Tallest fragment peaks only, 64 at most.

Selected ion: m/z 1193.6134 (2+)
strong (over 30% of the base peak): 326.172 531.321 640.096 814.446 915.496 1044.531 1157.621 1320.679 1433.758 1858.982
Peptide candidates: {"ENGVEPEVVLYLETPADAATLR": 0.90}
Formula: C105H168N26O37
Share of listed intensity explained: 86%
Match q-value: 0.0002
Protein's organism: Escherichia coli
Observed mass: 2385.212 Da
Labelled peaks:
y5: 531.321
y8: 814.446
y9: 915.496
y10: 1044.531
y11: 1157.621
y12: 1320.679
y13: 1433.758
int VEP: 326.172

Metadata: Organism(s): Escherichia coli. The sample: run type: fraction series; material: cells; pool: peptides of all growth temperatures (37°C and 42°C); extract: high pH reversed-phase peptide fraction. The protease here was trypsin. Measurements were performed with Q Exactive as the instrument.